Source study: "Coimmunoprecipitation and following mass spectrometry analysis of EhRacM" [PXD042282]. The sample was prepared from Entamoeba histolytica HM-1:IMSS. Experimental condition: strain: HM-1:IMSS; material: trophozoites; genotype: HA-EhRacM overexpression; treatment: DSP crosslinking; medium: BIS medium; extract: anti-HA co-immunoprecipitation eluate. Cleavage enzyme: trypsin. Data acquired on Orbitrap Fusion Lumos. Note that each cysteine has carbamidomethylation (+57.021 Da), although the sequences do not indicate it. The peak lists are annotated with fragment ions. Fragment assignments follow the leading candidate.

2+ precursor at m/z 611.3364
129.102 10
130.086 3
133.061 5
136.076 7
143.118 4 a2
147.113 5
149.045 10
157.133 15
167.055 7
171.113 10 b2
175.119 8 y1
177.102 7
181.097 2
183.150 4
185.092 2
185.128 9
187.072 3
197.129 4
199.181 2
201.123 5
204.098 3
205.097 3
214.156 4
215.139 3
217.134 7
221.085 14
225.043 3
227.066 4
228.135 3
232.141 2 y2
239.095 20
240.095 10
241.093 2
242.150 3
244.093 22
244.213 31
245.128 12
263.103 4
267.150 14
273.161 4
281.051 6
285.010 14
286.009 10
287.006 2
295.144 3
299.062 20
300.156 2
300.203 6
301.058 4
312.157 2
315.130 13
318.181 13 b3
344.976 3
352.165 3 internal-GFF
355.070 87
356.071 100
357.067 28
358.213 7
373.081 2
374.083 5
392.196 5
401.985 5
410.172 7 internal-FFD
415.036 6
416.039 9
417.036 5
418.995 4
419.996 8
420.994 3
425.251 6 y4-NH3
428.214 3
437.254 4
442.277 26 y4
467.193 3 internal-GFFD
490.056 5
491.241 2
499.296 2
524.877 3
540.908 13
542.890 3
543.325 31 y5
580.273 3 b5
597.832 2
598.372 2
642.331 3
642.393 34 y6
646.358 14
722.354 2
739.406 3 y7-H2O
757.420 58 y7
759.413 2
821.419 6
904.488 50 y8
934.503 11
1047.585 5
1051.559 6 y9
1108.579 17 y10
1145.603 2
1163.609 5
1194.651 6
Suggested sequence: LGFFDVTPLGR
Confidence: secure
PTMs: none
Elemental formula: C58H88N14O15
Monoisotopic mass: 1220.6554 Da
Precursor error: +2.4 ppm
Matched intensity: 28%
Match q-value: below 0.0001
From protein: ATP-binding cassette protein, putative (EHI_178580, B1N2M5)
Measured neutral mass: 1220.658 Da